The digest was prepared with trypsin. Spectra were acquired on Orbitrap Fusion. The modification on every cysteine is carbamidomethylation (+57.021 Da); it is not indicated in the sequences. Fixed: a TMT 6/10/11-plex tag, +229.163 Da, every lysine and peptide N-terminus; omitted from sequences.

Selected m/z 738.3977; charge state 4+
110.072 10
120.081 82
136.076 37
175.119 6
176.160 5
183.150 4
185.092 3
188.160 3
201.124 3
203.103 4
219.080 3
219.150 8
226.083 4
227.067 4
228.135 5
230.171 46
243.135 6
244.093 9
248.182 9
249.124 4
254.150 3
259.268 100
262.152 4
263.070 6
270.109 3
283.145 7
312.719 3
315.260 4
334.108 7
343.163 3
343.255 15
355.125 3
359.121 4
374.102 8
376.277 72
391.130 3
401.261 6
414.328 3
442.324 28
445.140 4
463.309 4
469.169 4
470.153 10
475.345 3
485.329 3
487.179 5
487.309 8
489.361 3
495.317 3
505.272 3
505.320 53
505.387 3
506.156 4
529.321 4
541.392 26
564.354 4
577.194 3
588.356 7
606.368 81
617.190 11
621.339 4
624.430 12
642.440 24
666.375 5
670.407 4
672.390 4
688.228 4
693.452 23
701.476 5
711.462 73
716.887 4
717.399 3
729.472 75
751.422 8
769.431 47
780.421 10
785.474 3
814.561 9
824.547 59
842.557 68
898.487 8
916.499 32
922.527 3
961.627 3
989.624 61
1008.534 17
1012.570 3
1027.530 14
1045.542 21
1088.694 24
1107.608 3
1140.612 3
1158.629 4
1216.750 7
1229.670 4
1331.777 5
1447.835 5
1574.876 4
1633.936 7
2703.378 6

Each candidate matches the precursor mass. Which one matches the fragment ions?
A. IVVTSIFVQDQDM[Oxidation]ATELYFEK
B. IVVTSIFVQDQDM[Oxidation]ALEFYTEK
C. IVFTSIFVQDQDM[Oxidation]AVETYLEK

B; IVVTSIFVQDQDM[Oxidation]ALEFYTEK. Count of matched b and y ions: 15 for A, 19 for B and 4 for C.

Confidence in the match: high
Fragment ions: 120.081 imm. F; 606.368 y3; 729.472 b5; 711.462 b5-18; 376.277 y1; 842.557 b6; 989.624 b7; 824.547 b6-18; 505.320 y2; 769.431 y4; 230.171 tag ion; 136.076 imm. Y; 916.499 y5; 442.324 b2; 541.392 b3; 642.440 b4; 1088.694 b8; 1045.542 y6; 343.255 b1; 1027.530 y6-18; 624.430 b4-18; 244.093 QD internal; 814.561 a6; 487.309 y2-18; 751.422 y4-18; 898.487 y5-18; 588.356 y3-18; 1216.750 b9; 334.108 DM[Oxidation]A internal; 263.070 DM[Oxidation] internal; 243.135 LE internal; 228.135 VQ internal; 701.476 a5; 487.179 QDQD internal; 1331.777 b10; 1574.876 b12; 315.260 a1; 359.121 DQD internal; 1158.629 y7; 1229.670 y8; 506.156 DQDM[Oxidation] internal; 391.130 QDM[Oxidation] internal; 961.627 a7; 219.080 M[Oxidation]A internal; 343.163 VQD internal; 1140.612 y7-18; 414.328 a2; 201.124 VT internal